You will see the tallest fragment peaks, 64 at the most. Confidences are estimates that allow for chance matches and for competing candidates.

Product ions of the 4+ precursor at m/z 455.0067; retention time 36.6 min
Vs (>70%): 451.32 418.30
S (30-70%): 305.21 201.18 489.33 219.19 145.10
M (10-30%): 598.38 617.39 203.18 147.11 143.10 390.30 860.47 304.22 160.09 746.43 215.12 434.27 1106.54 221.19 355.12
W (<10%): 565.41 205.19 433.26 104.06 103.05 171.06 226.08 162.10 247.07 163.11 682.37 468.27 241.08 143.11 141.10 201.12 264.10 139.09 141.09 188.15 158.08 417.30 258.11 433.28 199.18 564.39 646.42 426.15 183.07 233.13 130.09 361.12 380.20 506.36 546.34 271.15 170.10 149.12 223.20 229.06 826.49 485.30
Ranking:
1. [iTRAQ8plex]-LAQENMDLFK[iTRAQ8plex] (0.99)
Molecular formula: C67[13C]14H133N19[15N]2O23S
Calculated monoisotopic mass: 1816.0014 Da
Mass error: -2.1 ppm
Matched intensity: 42%
Protein's organism: Mus musculus
Neutral mass: 1815.998 Da
Order not fixed by the main ion series: none
Fragment ions: {"451.32": "y1", "418.30": "b1", "305.21": "whole tag", "489.33": "b2", "598.38": "y2", "617.39": "b3", "390.30": "a1", "860.47": "b5", "746.43": "b4", "1106.54": "b7", "826.49": "y4"}

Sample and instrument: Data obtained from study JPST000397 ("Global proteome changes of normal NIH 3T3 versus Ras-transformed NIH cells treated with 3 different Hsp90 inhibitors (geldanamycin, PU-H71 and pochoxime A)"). The biological source of the sample is Mus musculus. Conditions of this sample: material: cultured fibroblast cells; time: 24 h treatment; medium: DMEM with 10% fetal bovine serum; mixed in run: normal NIH-3T3 and Ras-transformed NIH-3T3 cells treated with vehicle (DMSO), geldanamycin, PU-H71 or pochoxime A. Peptides were produced with trypsin as the protease. Data were collected on TripleTOF 5600.